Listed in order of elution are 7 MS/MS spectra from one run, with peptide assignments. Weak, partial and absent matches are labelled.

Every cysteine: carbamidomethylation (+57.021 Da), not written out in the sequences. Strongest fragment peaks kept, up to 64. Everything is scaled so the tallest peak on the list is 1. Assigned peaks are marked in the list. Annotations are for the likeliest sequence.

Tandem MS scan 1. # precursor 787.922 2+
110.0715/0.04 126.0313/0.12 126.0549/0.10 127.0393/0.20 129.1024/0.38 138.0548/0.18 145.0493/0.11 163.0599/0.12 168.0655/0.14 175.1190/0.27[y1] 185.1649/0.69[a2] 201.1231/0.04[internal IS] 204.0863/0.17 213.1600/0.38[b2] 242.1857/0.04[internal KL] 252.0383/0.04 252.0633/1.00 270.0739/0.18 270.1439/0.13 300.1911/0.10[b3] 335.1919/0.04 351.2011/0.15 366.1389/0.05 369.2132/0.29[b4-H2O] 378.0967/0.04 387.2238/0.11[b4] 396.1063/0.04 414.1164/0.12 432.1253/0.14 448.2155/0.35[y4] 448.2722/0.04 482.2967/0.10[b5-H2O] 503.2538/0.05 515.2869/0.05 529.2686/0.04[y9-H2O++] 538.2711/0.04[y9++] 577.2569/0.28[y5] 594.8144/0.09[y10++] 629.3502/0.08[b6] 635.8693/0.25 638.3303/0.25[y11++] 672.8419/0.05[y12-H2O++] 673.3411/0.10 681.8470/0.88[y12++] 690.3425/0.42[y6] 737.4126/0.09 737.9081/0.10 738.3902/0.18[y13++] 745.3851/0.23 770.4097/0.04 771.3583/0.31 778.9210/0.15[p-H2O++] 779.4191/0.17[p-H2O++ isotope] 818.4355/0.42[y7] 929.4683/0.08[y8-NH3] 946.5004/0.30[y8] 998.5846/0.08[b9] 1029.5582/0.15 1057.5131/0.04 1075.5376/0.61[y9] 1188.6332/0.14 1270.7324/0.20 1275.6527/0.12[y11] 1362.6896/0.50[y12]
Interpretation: VISSIEQKLEGSER - near certain
Modified residues: none
Protein's organism: Nematostella vectensis

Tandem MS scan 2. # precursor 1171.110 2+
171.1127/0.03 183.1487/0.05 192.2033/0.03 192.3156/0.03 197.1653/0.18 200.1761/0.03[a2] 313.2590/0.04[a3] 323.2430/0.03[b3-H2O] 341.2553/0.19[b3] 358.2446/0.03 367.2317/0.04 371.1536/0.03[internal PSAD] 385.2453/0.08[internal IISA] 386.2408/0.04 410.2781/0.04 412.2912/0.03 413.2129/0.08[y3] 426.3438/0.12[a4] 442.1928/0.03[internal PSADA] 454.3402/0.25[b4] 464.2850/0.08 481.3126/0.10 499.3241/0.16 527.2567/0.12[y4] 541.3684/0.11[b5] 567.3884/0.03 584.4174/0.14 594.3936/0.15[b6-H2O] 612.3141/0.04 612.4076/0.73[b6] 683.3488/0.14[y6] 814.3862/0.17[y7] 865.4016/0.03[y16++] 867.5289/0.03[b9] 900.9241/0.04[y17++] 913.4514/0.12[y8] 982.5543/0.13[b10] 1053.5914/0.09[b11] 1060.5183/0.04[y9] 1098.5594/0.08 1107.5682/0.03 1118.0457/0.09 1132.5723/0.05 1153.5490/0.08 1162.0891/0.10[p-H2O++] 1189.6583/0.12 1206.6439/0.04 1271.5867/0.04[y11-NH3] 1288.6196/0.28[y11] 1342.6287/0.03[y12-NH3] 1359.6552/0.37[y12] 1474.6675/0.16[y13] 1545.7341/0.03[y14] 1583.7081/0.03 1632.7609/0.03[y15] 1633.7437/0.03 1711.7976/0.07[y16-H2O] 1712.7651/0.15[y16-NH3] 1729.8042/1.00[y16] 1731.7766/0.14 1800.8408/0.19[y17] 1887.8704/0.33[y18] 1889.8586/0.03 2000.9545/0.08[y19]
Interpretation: KVIISAPSADAPMFVMGVNHEK - near certain
Modified residues: none
Protein's organism: Nematostella vectensis

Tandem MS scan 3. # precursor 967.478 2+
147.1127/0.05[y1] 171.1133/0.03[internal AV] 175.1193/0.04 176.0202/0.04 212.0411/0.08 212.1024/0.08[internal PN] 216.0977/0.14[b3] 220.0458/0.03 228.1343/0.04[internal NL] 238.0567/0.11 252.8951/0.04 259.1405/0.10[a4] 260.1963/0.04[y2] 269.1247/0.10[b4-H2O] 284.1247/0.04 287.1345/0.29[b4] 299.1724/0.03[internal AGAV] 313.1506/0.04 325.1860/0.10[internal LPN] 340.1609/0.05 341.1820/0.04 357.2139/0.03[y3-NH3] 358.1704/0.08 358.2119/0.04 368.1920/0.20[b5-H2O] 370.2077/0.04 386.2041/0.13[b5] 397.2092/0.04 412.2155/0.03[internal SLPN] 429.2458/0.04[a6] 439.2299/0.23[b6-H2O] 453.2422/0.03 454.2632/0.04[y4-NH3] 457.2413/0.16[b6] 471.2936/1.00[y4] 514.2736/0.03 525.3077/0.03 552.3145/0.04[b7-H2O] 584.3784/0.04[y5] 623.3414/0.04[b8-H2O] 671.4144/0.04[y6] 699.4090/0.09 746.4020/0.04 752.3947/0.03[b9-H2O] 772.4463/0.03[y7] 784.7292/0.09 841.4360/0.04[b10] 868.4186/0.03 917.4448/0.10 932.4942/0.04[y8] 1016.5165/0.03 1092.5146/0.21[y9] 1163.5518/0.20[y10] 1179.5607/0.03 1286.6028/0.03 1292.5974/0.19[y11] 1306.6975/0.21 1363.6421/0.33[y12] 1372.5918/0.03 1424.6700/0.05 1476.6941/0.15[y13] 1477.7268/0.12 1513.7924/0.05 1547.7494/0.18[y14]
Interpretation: SAGAVALAEACCTSLPNLK as its M+1 isotope - very likely
Modified residues: only the fixed ones

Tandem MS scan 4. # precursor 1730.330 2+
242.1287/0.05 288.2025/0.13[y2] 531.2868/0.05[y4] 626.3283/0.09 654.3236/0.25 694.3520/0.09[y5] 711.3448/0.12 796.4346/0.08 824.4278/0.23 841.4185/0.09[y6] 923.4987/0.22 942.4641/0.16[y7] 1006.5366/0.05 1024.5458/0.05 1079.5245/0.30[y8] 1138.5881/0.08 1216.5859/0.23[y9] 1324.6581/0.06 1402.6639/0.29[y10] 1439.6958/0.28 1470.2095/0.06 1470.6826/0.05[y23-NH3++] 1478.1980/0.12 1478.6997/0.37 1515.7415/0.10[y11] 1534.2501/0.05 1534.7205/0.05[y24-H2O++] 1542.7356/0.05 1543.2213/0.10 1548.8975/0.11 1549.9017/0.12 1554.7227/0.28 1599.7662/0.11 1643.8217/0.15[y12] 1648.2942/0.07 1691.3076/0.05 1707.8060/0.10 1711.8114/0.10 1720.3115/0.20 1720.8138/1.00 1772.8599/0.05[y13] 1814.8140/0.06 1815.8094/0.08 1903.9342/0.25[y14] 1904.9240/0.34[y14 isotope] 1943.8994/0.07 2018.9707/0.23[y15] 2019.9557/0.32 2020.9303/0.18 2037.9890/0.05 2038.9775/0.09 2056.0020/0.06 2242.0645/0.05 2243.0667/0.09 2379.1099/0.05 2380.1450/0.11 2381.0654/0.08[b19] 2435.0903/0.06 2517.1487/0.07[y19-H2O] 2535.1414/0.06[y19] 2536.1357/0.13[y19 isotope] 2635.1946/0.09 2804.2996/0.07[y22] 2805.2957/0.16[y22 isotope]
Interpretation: YPIEH(+15.99)GIVTNWDDMEKIWHHTFYNELR - toss-up; else YP(+15.99)IEHGIVTNWDDMEKIWHHTFYNELR - long shot; else YPIEHGIVTNW(+15.99)DDMEKIWHHTFYNELR - long shot
Same sequence; the site is what is uncertain.

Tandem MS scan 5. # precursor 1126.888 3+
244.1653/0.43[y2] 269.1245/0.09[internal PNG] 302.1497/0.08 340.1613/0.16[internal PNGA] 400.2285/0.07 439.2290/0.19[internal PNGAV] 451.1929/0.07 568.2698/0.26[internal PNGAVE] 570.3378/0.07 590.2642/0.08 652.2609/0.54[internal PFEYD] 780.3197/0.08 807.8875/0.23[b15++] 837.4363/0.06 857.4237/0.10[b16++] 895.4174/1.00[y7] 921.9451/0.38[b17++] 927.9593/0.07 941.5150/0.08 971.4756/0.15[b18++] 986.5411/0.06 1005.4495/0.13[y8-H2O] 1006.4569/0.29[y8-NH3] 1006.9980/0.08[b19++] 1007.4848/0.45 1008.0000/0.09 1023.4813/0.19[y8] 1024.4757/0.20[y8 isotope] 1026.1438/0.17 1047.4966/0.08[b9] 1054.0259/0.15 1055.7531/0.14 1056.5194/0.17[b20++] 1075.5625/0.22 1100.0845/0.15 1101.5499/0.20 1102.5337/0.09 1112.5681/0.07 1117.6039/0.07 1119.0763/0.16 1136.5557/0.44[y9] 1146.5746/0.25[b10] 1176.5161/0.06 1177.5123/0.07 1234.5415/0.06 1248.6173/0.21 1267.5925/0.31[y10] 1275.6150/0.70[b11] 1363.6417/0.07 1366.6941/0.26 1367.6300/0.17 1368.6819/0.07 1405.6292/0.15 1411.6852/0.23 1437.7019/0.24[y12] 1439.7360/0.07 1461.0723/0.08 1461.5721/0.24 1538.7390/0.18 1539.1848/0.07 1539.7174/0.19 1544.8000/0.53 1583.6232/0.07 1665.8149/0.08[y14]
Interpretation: YCVRPNSGIVEPNGAVEVAVMLQPFEYDPK - very likely
Modified residues: only the fixed ones
Protein's organism: Nematostella vectensis

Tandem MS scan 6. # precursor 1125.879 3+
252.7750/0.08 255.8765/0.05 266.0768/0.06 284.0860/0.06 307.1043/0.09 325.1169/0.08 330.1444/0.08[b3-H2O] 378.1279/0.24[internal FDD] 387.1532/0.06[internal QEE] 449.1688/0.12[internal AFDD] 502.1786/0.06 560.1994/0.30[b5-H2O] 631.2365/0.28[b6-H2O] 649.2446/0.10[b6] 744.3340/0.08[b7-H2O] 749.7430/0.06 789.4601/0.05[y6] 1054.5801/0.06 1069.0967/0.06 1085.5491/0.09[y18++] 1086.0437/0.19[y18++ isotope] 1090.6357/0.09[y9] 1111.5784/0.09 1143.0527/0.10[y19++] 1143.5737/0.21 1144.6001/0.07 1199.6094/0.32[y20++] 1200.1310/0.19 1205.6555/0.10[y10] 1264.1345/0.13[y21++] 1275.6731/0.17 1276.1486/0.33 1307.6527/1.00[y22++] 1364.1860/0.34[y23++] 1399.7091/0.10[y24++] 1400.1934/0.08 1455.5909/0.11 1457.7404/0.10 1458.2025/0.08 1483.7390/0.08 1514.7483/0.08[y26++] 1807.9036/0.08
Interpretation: EAFDDAISELDSLQEESYKDSTLIM(+15.99)QLLR - very likely
Modified residues: oxidation on M25
Protein's organism: Nematostella vectensis

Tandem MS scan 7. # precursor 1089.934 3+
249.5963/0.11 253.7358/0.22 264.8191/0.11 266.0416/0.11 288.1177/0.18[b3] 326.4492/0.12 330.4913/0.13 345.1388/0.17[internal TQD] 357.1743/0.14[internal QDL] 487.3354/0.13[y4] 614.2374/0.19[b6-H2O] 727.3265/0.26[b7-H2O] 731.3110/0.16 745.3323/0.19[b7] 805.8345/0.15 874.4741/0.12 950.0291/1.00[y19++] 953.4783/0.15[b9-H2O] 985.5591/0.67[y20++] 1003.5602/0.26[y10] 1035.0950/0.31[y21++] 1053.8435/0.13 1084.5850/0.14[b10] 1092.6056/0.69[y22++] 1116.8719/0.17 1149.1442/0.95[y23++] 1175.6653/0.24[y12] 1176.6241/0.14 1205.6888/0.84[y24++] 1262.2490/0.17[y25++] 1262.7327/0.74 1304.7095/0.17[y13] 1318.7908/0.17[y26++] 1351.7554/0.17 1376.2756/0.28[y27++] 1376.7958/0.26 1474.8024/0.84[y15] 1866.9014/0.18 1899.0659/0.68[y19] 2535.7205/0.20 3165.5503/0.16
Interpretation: SEATQDLLLLDVAPLTLGLETAGGVMTAAIKR - very likely
Modified residues: none
Protein's organism: Nematostella vectensis

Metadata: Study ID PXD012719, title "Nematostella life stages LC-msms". The sample under study is from Nematostella vectensis. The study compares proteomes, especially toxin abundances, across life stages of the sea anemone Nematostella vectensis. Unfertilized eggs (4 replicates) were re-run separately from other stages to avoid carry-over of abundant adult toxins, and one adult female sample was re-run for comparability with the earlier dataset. Digest: trypsin. The peptide ions were fragmented by HCD; the mass spectrometer was Q Exactive.